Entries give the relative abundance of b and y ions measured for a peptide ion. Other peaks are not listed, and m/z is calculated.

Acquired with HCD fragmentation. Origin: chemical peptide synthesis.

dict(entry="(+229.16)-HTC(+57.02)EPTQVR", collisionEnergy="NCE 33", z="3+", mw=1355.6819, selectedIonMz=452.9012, peak_mz=[175.12, 184.12, 234.64, 274.19, 314.66, 367.23, 379.18, 402.25, 427.71, 468.28, 503.29, 600.35, 628.31, 729.39, 757.35, 889.42], intensity=[18, 5, 7, 7, 23, 30, 19, 8, 3, 16, 19, 100, 7, 12, 9, 5], annotation=["y1", "b1 2+", "b2 2+", "y2", "b3 2+", "b1", "b4 2+", "y3", "b5 2+", "b2", "y4", "y5", "b3", "y6", "b4", "y7"])

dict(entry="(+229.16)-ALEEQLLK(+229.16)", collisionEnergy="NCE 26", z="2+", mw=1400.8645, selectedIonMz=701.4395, peak_mz=[301.21, 376.28, 414.29, 489.36, 543.33, 602.44, 672.38, 730.50, 800.44, 859.55, 913.52, 988.59, 1026.60, 1101.67], intensity=[66, 100, 46, 61, 62, 38, 54, 48, 54, 56, 65, 45, 62, 53], annotation=["b1", "y1", "b2", "y2", "b3", "y3", "b4", "y4", "b5", "y5", "b6", "y6", "b7", "y7"])

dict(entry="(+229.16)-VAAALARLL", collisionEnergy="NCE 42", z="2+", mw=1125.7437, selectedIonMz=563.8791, peak_mz=[132.10, 245.19, 329.24, 400.28, 401.29, 441.79, 471.31, 472.32, 542.35, 585.41, 655.43, 656.45, 726.47, 727.48, 798.52], intensity=[8, 18, 44, 25, 12, 46, 32, 16, 100, 6, 62, 25, 27, 28, 59], annotation=["y1", "y2", "b1", "b2", "y3", "b7 2+", "b3", "y4", "b4", "y5", "b5", "y6", "b6", "y7", "y8"])

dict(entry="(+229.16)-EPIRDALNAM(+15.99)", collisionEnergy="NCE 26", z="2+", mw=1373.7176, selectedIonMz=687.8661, peak_mz=[166.05, 237.09, 351.13, 359.21, 420.74, 456.27, 512.80, 535.25, 569.35, 569.82, 605.34, 840.48, 911.51, 1016.52, 1024.60, 1138.64], intensity=[22, 18, 9, 100, 56, 7, 13, 9, 6, 46, 74, 26, 5, 78, 11, 15], annotation=["y1", "y2", "y3", "b1", "b5 2+", "b2", "b7 2+", "y5", "b3", "b8 2+", "b9 2+", "b5", "b6", "y9", "b7", "b8"])

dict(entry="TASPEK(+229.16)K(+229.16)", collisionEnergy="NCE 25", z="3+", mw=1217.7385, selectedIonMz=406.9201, peak_mz=[173.09, 260.12, 367.27, 376.28, 431.79, 480.32, 523.83, 559.35], intensity=[28, 7, 15, 10, 17, 100, 97, 10], annotation=["b2", "b3", "y2 2+", "y1", "y3 2+", "y4 2+", "y5 2+", "y6 2+"])

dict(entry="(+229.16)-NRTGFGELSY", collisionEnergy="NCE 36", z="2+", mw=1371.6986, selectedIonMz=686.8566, peak_mz=[182.08, 269.11, 344.21, 403.23, 431.74, 496.26, 500.31, 552.80, 596.32, 601.36, 658.38, 805.45, 862.47, 991.52, 1029.50, 1104.60, 1191.63], intensity=[25, 26, 4, 2, 9, 100, 4, 20, 24, 1, 1, 2, 8, 48, 4, 6, 2], annotation=["y1", "y2", "b1", "b5 2+", "b6 2+", "b7 2+", "b2", "b8 2+", "b9 2+", "b3", "b4", "b5", "b6", "b7", "y9", "b8", "b9"])